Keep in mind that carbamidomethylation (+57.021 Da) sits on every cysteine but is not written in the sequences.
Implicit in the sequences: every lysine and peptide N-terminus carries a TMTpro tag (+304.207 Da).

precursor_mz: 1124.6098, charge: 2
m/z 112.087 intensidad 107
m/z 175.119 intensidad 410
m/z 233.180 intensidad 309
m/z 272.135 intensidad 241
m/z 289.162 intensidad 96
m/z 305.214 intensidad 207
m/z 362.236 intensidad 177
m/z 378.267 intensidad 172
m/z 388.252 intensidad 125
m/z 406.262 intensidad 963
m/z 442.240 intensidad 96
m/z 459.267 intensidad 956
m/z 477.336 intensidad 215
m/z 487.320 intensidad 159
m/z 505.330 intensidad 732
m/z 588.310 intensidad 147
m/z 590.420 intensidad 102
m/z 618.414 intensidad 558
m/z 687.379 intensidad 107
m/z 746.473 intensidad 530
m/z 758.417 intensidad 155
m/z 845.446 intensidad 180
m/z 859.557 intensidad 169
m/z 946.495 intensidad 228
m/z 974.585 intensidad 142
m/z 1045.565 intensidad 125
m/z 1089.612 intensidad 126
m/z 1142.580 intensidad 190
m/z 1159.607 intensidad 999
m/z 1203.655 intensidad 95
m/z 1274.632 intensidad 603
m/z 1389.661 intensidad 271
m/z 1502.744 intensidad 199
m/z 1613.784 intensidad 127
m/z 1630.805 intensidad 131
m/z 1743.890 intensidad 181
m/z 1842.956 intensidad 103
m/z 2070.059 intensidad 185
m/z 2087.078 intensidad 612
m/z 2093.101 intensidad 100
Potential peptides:
* TVLQIDDNVTSAVEGINR 0.99
Modifications: only the fixed ones; Calculated monoisotopic mass: 2247.2031 Da; Error: +0.9 ppm; Intensity explained: 87%; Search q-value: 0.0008; Species: Homo sapiens
Explained peaks: 1159.607 [y(11)+] | 406.262 [b(1)+] | 459.267 [y(4)+] | 505.330 [b(2)+] | 1274.632 [y(12)+] | 618.414 [b(3)+] | 746.473 [b(4)+] | 175.119 [y(1)+] | 1389.661 [y(13)+] | 272.135 [y(2)-NH3+] | 946.495 [y(9)+] | 477.336 [a(2)+] | 305.214 [intact tag] | 1502.744 [y(14)+] | 1142.580 [y(11)-NH3+] | 1743.890 [y(16)+] | 845.446 [y(8)+] | 378.267 [a(1)+] | 859.557 [b(5)+] | 487.320 [b(2)-H2O+] | 758.417 [y(7)+] | 588.310 [y(5)+] | 974.585 [b(6)+] | 1630.805 [y(15)+] | 1613.784 [y(15)-NH3+] | 1089.612 [b(7)+] | 1045.565 [y(10)+] | 112.087 [R-NH3 immonium] | 687.379 [y(6)+] | 1842.956 [y(17)+] | 590.420 [a(3)+] | 289.162 [y(2)+] | 442.240 [y(4)-NH3+] | 1203.655 [b(8)+]

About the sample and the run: The biological material was derived from Homo sapiens. Sample conditions: strain: PC3; fraction: 7. Peptides were generated by digestion with trypsin. Peptides were fragmented with HCD and the spectra were recorded on Q Exactive.